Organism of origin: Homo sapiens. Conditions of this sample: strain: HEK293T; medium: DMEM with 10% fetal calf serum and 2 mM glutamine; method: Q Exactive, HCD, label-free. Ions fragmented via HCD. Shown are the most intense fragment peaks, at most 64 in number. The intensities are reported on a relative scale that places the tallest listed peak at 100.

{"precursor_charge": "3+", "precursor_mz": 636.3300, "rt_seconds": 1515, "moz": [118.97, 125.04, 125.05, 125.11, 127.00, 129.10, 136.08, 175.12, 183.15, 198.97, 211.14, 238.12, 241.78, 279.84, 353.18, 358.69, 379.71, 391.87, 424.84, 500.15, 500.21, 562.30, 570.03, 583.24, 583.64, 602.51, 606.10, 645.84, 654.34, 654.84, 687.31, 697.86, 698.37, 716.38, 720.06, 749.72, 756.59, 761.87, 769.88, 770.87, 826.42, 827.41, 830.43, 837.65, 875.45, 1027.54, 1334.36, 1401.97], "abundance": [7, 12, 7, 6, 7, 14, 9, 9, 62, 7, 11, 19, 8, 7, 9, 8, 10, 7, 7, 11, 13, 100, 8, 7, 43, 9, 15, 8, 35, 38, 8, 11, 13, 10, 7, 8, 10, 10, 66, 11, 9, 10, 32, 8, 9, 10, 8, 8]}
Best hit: ASPIGSSPSPPVNGGNNAKR
ID confidence: 90%
Elemental formula: C79H131N27O28 | Intensity explained: 52% | Species: Homo sapiens | Order not fixed by the main ion series: A1-S2, G5-S6, P8-S9, P10-V12, G14-K19
What each peak is: 175.12: y1, 716.38: y7, 358.69: y7^2+, 830.43: y8, 562.30: y11^2+, 654.34: y13^2+, 697.86: y14^2+, 769.88: y16^2+, 826.42: y17^2+, 583.64: y18^3+, 238.12: b3-H2O, 654.84: y13^2+ isotope, 698.37: y14^2+ isotope